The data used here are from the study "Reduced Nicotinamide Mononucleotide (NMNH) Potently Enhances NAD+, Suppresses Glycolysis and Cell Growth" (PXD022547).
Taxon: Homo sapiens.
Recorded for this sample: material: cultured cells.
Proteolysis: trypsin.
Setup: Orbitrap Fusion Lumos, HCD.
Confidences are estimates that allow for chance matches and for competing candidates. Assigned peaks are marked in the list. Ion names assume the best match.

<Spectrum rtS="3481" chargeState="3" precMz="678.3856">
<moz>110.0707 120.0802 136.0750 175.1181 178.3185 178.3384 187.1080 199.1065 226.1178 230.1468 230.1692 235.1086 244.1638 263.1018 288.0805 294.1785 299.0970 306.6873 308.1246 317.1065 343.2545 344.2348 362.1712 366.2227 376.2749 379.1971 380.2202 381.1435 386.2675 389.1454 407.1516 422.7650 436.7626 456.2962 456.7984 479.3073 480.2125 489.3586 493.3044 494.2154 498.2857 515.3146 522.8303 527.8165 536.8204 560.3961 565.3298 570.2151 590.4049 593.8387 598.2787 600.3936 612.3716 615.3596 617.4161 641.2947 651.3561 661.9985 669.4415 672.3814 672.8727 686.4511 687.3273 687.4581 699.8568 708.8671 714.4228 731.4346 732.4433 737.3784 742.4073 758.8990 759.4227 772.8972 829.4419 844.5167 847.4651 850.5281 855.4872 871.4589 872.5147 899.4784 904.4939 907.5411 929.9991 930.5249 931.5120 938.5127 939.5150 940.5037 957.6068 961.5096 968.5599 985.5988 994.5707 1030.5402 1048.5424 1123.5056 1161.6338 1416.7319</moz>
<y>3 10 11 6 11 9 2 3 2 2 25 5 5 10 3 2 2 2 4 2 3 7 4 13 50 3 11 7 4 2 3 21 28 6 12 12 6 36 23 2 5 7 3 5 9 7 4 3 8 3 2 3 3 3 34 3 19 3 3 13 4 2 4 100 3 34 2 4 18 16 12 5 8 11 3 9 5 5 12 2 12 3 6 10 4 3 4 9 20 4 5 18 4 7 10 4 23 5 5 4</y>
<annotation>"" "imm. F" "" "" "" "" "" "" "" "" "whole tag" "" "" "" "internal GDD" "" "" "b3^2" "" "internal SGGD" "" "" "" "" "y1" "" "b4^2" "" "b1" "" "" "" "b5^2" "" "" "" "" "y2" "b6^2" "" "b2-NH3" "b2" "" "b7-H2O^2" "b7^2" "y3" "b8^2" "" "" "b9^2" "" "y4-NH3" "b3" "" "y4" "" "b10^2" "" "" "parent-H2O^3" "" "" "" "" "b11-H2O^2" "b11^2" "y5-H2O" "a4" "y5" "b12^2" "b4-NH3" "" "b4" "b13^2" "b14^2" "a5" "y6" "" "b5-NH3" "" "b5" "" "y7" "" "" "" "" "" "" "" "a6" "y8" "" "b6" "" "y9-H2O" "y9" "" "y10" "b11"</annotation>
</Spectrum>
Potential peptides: {"[TMT6plex]-REPFLLSGGDDGALK[TMT6plex]": "99%"}
Modified residues: a TMT 6/10/11-plex tag on the N-terminus and a TMT 6/10/11-plex tag on K15
Chemical formula: C85[13C]8H151N21[15N]2O27
Calculated monoisotopic mass: 2032.1359 Da
Precursor error: -0.4 ppm
Explained intensity: 57%
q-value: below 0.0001
Source protein: Glutamate-rich WD repeat-containing protein 1 (GRWD1, Q9BQ67)
Position in protein: 319-333
Protein's organism: Homo sapiens
Order not shown by the fragments: none